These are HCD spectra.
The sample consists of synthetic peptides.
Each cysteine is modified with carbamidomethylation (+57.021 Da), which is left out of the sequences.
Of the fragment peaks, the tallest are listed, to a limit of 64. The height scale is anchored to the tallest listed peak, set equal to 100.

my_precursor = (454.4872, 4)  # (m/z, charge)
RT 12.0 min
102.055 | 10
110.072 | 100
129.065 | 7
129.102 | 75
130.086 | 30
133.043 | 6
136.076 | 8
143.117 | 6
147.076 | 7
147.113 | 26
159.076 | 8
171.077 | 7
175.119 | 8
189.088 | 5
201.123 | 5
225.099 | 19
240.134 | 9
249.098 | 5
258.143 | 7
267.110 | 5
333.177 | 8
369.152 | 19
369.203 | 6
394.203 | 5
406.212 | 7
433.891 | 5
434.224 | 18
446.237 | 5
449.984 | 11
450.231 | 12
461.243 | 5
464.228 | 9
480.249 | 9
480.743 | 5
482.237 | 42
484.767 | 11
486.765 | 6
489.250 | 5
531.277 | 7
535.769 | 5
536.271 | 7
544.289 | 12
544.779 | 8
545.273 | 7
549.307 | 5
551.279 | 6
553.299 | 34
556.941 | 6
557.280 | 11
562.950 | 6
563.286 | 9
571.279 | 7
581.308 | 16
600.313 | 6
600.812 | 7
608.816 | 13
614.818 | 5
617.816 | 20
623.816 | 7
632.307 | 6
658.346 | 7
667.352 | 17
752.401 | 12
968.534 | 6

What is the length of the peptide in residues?
Residue count: 16.

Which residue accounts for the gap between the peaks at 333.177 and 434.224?
Subtraction gives 101.047, which matches the residue mass of threonine (T) (101.048).

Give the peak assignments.
y(1) (147.113), y(3) (333.177), y(4) (434.224), y(5) (571.279), y(8) (968.534), y(8)(2+) (484.767), y(9)(2+) (553.299), y(9)(3+) (369.203), y(10)(2+) (617.816), y(11)(2+) (667.352), y(13)(2+) (752.401), b(2) (225.099), b(4) (369.152), b(5) (482.237), b(6) (581.308), b(12)(3+) (461.243), b(15)(3+) (556.941), y(1)-H2O (129.102), y(1)-NH3 (130.086), y(2)-H2O (258.143), y(9)-H2O(2+) (544.289), y(9)-NH3(2+) (544.779), y(10)-H2O(2+) (608.816), y(11)-H2O(2+) (658.346), b(5)-H2O (464.228), b(6)-H2O (563.286), b(10)-H2O(2+) (557.280), precursor-H2O(4+) (449.984), precursor-NH3(4+) (450.231), internal TG (159.076), internal EH-H2O (249.098), internal EH (267.110), immonium E (102.055), immonium H (110.072)

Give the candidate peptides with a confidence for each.
HSSGLVEHQRLHTGEK (secure, 99%)

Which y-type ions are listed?
y1, y3, y4, y5, y8, y9, y10, y11 and y13.

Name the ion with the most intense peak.
m/z 110.072 corresponds to immonium H, i.e. the immonium ion of histidine.

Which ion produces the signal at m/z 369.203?
m/z 369.203 represents y(9)(3+), namely the last 9 residues (HQRLHTGEK), charge 3+.